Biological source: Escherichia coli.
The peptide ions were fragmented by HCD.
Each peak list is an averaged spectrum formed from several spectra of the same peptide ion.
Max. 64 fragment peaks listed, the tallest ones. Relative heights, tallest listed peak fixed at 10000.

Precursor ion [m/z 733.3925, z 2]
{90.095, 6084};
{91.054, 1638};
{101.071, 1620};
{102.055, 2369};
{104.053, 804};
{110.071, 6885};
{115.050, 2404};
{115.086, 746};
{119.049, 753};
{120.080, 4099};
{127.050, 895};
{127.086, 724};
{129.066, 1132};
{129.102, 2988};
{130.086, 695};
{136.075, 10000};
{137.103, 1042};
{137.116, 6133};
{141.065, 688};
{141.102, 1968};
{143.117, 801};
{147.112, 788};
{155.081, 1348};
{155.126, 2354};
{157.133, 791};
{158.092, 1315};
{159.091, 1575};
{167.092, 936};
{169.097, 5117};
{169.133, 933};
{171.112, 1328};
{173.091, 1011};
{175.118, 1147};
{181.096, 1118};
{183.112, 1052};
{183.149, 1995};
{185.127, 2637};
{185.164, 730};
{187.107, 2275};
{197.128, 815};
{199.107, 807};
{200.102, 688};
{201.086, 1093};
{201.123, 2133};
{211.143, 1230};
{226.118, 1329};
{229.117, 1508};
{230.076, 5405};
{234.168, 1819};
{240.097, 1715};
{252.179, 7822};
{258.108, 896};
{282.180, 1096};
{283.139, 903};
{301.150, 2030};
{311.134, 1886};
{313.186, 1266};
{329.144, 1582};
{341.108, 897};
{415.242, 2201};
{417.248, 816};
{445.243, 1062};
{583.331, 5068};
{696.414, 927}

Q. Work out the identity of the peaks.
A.
| m/z | ion |
|---|---|
| 155.13 | y1 +K[Label:13C(6)15N(2)] |
| 252.18 | y2 +P |
| 415.24 | y3 +Y |
| 583.33 | y5 +PA |
| 696.41 | y6 +L |
| 115.05 | b2 +GG |
| 230.08 | b3 +D |
| 329.14 | b4 +V |
| 137.12 | y1-H2O |
| 234.17 | y2-H2O |
| 311.13 | b4-H2O |
| 301.15 | a4 |
| 282.18 | internal LPA |
| 313.19 | internal QAL |
| 445.24 | internal LPAY |
| 101.07 | immonium Q |
| 102.06 | immonium E |
| 136.08 | immonium Y |

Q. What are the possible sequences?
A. GGDVEQALLPAYPK[Label:13C(6)15N(2)] (confidence 0.99)

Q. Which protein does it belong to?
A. Membrane protein insertase YidC (yidC, P25714), residues 76 to 89.